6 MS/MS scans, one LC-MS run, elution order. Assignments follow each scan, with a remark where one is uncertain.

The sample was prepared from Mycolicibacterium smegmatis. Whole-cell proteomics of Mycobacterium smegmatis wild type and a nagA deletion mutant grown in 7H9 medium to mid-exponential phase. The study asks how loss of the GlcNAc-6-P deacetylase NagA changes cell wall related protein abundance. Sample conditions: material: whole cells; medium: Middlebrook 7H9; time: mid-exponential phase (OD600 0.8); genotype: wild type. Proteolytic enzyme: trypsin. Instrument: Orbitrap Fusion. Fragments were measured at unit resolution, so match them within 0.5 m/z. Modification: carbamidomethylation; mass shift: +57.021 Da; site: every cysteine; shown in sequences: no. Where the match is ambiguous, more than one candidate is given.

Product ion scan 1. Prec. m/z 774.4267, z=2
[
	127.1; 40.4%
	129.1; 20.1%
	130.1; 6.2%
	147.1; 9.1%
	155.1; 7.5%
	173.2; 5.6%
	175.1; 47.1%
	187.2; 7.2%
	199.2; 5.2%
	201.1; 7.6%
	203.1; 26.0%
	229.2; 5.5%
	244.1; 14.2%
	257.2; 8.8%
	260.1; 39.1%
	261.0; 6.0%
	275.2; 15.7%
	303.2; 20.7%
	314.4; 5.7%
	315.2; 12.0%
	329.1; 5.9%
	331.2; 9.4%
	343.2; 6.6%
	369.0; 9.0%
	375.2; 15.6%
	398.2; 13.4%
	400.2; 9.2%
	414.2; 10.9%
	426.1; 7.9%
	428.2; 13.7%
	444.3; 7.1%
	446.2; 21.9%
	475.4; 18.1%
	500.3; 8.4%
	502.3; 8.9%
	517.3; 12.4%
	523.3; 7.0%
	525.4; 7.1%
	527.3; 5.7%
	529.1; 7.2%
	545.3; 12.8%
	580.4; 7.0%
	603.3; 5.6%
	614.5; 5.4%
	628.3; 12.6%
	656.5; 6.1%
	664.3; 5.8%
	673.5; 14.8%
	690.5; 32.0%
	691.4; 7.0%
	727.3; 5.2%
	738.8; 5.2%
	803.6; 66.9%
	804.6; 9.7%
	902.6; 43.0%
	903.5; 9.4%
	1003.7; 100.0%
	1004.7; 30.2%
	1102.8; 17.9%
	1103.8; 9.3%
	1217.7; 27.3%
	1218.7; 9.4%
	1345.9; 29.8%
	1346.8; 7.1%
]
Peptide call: AMGADVTVLSQSLKK [secure]
PTMs: none
Molecular formula: C66H118N18O22S
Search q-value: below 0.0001
Protein match: NADP-dependent alcohol dehydrogenase C 1 (adhc1, P0CH36)
Residues: 197-211
Ions assigned: 129.1 (y1-H2O); 147.1 (y1); 175.1 (a2); 203.1 (b2); 257.2 (y2-H2O); 260.1 (b3); 275.2 (y2); 303.2 (a4); 331.2 (b4); 428.2 (b5-H2O); 446.2 (b5); 475.4 (y4); 502.3 (y9++); 517.3 (a6); 527.3 (b6-H2O); 545.3 (b6); 603.3 (y5); 628.3 (b7-H2O); 673.5 (y6-NH3 or y13++); 690.5 (y6); 691.4 (y6 iso1); 727.3 (b8-H2O); 803.6 (y7); 804.6 (y7 iso1); 902.6 (y8); 903.5 (y8 iso1); 1003.7 (y9); 1004.7 (y9 iso1); 1102.8 (y10); 1103.8 (y10 iso1); 1217.7 (y11); 1218.7 (y11 iso1); 1345.9 (y13); 1346.8 (y13 iso1)

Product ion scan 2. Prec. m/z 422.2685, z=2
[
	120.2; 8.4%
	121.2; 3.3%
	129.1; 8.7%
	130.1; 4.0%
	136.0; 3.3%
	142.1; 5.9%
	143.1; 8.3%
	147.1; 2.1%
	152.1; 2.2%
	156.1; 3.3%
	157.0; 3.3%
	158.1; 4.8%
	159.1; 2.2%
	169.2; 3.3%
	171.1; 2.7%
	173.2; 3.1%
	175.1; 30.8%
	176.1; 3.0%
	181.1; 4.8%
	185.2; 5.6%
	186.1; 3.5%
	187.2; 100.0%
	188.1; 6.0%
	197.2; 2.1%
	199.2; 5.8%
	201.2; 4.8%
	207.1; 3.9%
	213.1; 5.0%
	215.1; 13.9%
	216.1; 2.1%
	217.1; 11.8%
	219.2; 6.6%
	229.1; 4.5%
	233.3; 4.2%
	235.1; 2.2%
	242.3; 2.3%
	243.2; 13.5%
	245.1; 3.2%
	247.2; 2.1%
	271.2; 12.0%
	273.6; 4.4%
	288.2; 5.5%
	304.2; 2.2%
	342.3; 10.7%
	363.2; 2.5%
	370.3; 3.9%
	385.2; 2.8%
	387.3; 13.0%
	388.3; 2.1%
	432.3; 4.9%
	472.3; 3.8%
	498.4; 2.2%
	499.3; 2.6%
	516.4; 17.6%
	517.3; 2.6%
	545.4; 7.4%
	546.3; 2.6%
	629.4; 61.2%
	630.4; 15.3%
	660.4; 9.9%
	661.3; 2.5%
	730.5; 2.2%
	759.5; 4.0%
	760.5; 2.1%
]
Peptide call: TILEVIR [secure]
PTMs: none
Molecular formula: C38H70N10O11
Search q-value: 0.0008
Protein match: LexA repressor (lexA, A0QVY5)
Residues: 38-44
Ions assigned: 158.1 (y1-NH3); 175.1 (y1); 187.2 (a2); 197.2 (b2-H2O); 215.1 (b2); 271.2 (y2-NH3); 288.2 (y2); 387.3 (y3); 388.3 (y3 iso1); 498.4 (y4-H2O); 499.3 (y4-NH3); 516.4 (y4); 517.3 (y4 iso1); 629.4 (y5); 630.4 (y5 iso1)

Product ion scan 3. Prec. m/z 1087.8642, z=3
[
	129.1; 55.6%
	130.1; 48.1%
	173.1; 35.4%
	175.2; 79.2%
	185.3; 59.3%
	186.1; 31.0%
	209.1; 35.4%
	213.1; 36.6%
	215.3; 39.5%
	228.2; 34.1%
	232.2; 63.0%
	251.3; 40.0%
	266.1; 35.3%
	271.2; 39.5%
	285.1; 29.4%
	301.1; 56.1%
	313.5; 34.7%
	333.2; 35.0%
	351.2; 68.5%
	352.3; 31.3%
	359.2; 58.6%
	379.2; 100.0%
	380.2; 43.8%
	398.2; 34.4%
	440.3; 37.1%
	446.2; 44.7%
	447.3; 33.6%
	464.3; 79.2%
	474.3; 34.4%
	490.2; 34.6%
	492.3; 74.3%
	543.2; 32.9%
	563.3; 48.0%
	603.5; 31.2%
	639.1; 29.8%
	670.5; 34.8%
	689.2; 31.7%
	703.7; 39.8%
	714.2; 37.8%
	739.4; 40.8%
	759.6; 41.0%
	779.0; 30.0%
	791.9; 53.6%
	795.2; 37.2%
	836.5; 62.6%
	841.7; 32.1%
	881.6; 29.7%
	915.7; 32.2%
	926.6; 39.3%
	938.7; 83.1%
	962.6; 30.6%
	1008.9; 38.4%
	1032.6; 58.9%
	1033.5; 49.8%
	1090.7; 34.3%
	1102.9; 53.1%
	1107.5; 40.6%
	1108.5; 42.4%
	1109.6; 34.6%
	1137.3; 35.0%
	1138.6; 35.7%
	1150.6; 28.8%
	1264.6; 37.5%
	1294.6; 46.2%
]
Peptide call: LGAHLASGTTVMHEGFVNFNAGTLGTSMVEGR [probable]
PTMs: none
Molecular formula: C140H221N41O45S2
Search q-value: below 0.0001
Protein match: 2,3,4,5-tetrahydropyridine-2,6-dicarboxylate N-succinyltransferase (dapD, A0R2G5)
Residues: 167-198
Ions assigned: 175.2 (y1); 232.2 (y2); 379.2 (b4); 492.3 (b5); 563.3 (b6); 639.1 (b13++); 836.5 (y8); 881.6 (a10); 1107.5 (y11)

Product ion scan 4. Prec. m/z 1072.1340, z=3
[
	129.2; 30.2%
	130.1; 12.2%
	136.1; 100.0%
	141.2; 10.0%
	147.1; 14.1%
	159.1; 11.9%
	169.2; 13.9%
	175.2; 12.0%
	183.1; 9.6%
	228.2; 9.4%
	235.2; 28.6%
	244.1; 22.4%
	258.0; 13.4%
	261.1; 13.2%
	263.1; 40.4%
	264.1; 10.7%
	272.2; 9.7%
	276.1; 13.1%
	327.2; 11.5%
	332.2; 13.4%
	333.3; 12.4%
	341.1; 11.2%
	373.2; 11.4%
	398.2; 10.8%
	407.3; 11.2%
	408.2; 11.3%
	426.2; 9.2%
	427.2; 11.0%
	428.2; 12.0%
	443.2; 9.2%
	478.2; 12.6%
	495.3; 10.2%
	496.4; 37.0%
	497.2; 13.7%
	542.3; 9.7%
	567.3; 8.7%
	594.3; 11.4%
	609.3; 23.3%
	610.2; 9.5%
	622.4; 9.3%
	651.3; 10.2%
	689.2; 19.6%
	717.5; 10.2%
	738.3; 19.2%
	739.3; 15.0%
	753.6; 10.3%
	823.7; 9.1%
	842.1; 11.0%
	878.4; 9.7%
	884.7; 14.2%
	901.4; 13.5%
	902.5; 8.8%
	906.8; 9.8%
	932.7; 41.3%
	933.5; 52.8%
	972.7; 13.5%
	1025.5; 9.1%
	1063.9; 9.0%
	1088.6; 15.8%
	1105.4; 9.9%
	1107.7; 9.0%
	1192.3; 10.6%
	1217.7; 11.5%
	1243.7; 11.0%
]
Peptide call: VYYPAPYM(ox)TNDNLDYYQDAYEIGYEK [probable]
PTMs: oxidation on M8
Molecular formula: C148H200N30O49S
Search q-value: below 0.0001
Protein match: Ribonucleoside-diphosphate reductase subunit alpha 1 (nrdE1, P0CG99)
Residues: 628-653
Ions assigned: 129.2 (y1-H2O); 136.1 (immonium Y); 147.1 (y1); 235.2 (a2); 263.1 (b2); 276.1 (y2); 398.2 (a3); 408.2 (b3-H2O); 426.2 (b3); 478.2 (y4-H2O); 496.4 (y4); 497.2 (y4 iso1); 594.3 (b5); 609.3 (y5); 610.2 (y5 iso1); 738.3 (y6); 901.4 (y7); 902.5 (y7 iso1); 933.5 (y15-H2O++); 1107.7 (y18++)

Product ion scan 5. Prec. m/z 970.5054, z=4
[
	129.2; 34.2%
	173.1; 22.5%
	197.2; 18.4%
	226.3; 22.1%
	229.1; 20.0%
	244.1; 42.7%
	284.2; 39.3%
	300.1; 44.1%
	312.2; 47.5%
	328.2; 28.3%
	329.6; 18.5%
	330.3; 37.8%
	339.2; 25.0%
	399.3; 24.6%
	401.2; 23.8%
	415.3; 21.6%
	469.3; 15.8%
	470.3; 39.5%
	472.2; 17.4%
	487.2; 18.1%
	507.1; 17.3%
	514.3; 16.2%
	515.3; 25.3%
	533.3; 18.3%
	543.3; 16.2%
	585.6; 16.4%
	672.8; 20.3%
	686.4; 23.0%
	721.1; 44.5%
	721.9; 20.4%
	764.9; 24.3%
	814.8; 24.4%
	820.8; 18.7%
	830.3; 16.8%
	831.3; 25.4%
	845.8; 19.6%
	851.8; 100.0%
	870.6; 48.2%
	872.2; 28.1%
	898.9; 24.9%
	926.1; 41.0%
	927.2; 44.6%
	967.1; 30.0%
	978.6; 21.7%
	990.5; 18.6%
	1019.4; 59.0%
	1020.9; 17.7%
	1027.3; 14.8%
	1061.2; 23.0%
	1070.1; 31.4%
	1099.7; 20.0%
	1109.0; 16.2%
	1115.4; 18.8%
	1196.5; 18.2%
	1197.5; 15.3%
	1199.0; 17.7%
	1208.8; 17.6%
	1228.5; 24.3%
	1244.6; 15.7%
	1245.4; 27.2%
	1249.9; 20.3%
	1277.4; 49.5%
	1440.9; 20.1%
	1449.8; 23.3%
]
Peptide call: LTDLAADPDAPAMVLVTHHVEEIPVGFSHGLILSEGK [uncertain]
Ions assigned: 129.2 (y1-H2O); 197.2 (b2-H2O); 312.2 (b3-H2O); 330.3 (b3); 415.3 (a4); 514.3 (b5); 515.3 (y5-H2O); 533.3 (y5); 721.1 (y14++); 1244.6 (y12); 1249.9 (y23++); 1440.9 (y14)

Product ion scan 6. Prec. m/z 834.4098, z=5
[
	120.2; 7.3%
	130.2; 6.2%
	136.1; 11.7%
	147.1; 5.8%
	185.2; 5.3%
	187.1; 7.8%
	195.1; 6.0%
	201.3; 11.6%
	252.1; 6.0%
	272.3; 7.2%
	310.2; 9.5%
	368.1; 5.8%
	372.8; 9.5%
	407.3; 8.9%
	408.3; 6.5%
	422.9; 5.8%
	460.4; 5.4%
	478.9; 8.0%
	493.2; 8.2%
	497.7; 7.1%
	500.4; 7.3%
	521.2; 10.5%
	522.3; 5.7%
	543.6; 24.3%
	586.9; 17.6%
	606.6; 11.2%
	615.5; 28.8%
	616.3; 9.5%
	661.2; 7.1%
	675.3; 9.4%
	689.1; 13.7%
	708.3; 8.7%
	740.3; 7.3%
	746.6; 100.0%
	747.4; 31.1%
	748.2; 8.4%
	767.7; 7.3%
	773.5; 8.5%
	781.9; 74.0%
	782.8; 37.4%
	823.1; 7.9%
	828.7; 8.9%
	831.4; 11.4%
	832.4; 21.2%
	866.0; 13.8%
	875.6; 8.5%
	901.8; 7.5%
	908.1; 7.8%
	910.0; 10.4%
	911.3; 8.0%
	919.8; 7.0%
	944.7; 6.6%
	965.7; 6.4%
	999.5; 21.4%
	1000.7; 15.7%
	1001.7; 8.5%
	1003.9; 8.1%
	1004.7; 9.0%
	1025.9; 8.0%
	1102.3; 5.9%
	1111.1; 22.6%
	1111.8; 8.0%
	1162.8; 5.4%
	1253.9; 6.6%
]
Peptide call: HGDYRDVIESGFDAVSSIGLTEHIGVHNYPAYFNFLK [secure]
PTMs: none
Molecular formula: C191H275N49O57
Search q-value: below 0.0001
Protein match: Cyclopropane fatty-acyl-phospholipid synthase (MSMEI_6119, I7FML1)
Residues: 262-298
Ions assigned: 120.2 (immonium F); 136.1 (immonium Y); 147.1 (y1); 195.1 (b2); 310.2 (b3); 372.8 (b6++); 407.3 (y3); 478.9 (b8++); 500.4 (y8++); 521.2 (y4); 543.6 (b9++); 586.9 (b10++); 615.5 (b11++); 689.1 (b12++); 746.6 (b13++); 781.9 (b14++); 831.4 (y6); 999.5 (y8); 1000.7 (y8 iso1); 1003.9 (b19++)